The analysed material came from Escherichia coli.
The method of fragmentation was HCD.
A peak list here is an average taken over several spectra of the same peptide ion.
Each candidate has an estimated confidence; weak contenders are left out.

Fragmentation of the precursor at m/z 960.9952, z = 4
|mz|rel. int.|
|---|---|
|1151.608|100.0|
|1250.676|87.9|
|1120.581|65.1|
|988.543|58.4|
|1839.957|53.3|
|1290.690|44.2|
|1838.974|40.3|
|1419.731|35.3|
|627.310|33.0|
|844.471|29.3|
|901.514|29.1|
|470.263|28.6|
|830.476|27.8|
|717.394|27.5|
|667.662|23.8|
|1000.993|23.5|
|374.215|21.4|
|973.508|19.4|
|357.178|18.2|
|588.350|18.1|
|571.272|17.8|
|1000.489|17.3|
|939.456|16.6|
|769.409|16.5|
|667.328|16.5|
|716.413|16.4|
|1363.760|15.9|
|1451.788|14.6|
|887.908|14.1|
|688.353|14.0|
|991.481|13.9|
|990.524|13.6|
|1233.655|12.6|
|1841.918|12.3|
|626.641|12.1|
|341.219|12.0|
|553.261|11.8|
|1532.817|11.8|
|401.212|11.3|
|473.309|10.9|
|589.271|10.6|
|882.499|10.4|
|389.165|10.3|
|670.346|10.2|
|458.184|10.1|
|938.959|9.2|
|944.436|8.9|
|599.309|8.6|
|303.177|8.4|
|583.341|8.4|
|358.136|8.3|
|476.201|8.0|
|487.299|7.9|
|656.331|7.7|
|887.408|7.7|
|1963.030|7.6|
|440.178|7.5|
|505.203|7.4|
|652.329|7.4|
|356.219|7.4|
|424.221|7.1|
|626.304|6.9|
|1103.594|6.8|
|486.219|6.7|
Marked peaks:
| m/z | ion |
|---|---|
| 473.309 | y4 |
| 716.413 | y6 |
| 844.471 | y8 |
| 973.508 | y9 |
| 1120.581 | y10 |
| 1233.655 | y11 |
| 1290.690 | y12 |
| 1419.731 | y13 |
| 1532.817 | y14 |
| 1151.608 | y21(2+) |
| 341.219 | int. IIN |
| 357.178 | int. INE |
| 470.263 | int. IINE |
| 486.219 | int. NELE |
Sequence: IN[+0.9840]C[+57.0215]NLQRLDGPVTGN[+0.9840]GKIINELEGIFEGAGWNVIK
Match confidence: 45%
Alternative assignments: INC[+57.0215]N[+0.9840]LQRLDGPVTGN[+0.9840]GKIINELEGIFEGAGWNVIK (15%); IN[+0.9840]C[+57.0215]NLQRLDGPVTGNGKIIN[+0.9840]ELEGIFEGAGWNVIK (10%); INC[+57.0215]NLQRLDGPVTGN[+0.9840]GKIIN[+0.9840]ELEGIFEGAGWNVIK (10%)
Localization is not certain.